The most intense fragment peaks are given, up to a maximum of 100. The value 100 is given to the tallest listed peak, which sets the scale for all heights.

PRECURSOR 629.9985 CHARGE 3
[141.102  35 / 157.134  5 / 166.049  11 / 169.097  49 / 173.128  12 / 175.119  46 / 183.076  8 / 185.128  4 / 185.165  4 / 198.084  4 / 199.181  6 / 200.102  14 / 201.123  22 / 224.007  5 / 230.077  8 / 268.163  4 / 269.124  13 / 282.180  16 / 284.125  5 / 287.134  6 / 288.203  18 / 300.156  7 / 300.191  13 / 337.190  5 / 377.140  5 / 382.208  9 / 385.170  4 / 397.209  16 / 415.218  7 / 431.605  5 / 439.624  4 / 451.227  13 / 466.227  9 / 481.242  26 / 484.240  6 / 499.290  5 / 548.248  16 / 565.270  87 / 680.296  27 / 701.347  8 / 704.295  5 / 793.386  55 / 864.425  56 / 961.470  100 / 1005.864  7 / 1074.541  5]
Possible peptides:
  AQSLVSDILPALDNFER | 0.99
Calculated mass: 1886.9738 Da
Bond coverage: 12 of 16
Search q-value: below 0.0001
From protein: Protein GrpE (grpE, A0A0B6ANH4)
Identified fragments:
| m/z | ion |
|---|---|
| 961.470 | y8+ |
| 565.270 | y4+ |
| 864.425 | y7+ |
| 793.386 | y6+ |
| 169.097 | PA internal |
| 175.119 | y1+ |
| 141.102 | PA-CO internal |
| 680.296 | y5+ |
| 481.242 | y8++ |
| 201.123 | SL internal |
| 397.209 | PALD internal |
| 282.180 | LPA internal |
| 548.248 | y4-NH3+ |
| 200.102 | b2+ |
| 300.191 | SLV internal |
| 269.124 | b3-H2O+ |
| 451.227 | y3+ |
| 173.128 | SL-CO internal |
| 382.208 | b4-H2O+ |
| 183.076 | b2-NH3+ |
| 701.347 | b7+ |
| 230.077 | DN internal |
| 300.156 | ALD internal |
| 415.218 | LVSD internal |
| 287.134 | b3+ |
| 1074.541 | y9+ |
| 499.290 | b5+ |
| 157.134 | AL-CO internal |
| 185.128 | AL internal |

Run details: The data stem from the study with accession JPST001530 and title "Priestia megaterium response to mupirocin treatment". The sample was obtained from Priestia megaterium NBRC 15308 = ATCC 14581. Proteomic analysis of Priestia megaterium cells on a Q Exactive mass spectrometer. Recorded for this sample: strain: NBRC 15308 (ATCC 14581). Proteins were proteolysed with trypsin. Data were collected on Q Exactive.